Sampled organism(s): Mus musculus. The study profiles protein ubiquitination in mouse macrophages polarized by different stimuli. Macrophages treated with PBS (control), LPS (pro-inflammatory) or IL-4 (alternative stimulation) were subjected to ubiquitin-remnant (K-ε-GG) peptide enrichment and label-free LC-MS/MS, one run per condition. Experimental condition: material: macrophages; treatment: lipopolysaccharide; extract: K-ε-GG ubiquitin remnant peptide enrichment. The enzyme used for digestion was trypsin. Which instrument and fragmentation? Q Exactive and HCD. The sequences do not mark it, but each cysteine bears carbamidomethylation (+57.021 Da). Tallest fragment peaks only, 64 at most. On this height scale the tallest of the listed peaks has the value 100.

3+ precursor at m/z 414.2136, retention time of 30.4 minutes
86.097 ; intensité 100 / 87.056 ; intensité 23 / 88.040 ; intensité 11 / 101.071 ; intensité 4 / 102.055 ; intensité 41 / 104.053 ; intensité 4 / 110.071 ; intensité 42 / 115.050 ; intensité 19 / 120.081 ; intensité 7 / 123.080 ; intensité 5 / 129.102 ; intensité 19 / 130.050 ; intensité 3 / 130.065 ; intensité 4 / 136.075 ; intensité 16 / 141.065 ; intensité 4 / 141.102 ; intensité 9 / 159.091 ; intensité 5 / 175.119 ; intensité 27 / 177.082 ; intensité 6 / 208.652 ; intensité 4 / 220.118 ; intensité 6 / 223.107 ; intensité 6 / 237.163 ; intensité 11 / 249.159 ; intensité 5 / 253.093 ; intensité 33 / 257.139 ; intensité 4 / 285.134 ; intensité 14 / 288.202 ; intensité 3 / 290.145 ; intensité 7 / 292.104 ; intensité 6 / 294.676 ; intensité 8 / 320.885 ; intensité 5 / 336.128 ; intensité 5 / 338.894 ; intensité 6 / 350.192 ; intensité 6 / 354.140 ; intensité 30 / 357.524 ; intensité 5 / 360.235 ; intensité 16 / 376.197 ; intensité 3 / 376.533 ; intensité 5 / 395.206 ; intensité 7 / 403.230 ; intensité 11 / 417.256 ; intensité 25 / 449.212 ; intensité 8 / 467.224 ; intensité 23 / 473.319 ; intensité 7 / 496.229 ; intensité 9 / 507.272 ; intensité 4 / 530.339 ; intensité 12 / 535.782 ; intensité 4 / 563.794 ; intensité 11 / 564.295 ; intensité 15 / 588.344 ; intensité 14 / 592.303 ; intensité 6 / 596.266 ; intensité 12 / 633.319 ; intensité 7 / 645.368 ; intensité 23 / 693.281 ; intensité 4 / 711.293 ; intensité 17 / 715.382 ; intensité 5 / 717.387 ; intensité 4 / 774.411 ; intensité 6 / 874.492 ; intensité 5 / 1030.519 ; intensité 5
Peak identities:
86.10  immonium L/I
88.04  immonium D
102.06  immonium E
110.07  immonium H
175.12  y(1)
253.09  b(2)
336.13  b(3)-H2O
354.14  b(3)
417.26  y(2)
449.21  b(4)-H2O
467.22  b(4)
530.34  y(3)
596.27  b(5)
645.37  y(4)
693.28  b(6)-H2O
711.29  b(6)
774.41  y(5)
Candidate: HDTLEDIK[+114.0429]R - high, 99%
PTMs: a diglycine remnant of ubiquitin on K8 | Theoretical neutral mass: 1239.6208 Da | Intensity explained: 54% | Backbone bonds with an ion: 7 of 8 | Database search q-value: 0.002 | Source protein: Deubiquitinating protein VCPIP1 (Vcpip1, Q8CDG3) | Position in protein: 191-199 | Species: Mus musculus | Precursor neutral mass: 1239.619 Da | Termini: one end was not made by the enzyme | Residues the ladder does not order: H1-D2